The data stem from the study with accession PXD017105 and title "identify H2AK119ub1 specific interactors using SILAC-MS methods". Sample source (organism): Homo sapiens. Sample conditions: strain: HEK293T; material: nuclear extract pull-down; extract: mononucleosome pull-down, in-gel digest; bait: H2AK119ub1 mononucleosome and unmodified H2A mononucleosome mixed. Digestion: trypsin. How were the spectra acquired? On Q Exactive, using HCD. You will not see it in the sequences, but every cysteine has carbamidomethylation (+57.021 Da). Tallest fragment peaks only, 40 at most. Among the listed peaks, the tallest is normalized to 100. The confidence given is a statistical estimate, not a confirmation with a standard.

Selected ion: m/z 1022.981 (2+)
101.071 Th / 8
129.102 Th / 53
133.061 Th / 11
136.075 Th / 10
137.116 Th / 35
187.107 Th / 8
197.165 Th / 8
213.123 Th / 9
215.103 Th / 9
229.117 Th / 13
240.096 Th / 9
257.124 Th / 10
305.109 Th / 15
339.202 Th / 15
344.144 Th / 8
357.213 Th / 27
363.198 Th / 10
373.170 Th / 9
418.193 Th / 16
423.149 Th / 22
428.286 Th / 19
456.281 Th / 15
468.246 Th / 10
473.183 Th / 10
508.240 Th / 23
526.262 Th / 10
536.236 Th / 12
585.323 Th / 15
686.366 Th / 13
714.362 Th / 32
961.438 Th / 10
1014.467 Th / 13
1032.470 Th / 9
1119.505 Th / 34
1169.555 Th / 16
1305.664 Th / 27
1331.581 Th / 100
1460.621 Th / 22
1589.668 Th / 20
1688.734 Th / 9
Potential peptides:
1) KLDVEEPDSANSSFYSTR: firm, 99%
Modified residues: none | Chemical formula: C87H133N23O34 | Monoisotopic mass: 2043.9385 Da | Intensity explained: 59% | Cleavages seen: 9 of 17 | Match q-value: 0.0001 | Species: Homo sapiens | Neutral mass: 2043.947 Da
Assigned peaks:
1331.581: y12
1119.505: y10
714.362: b6
357.213: b3
1460.621: y13
1589.668: y14
428.286: a4
339.202: b3-H2O
585.323: b5
456.281: b4
229.117: internal LD
1014.467: precursor-NH3²⁺
686.366: a6
363.198: y3
961.438: y8
473.183: internal DVEE
136.075: immonium Y
526.262: y4
1032.470: y9
1688.734: y15
215.103: internal DV
187.107: internal DV-CO
344.144: internal DVE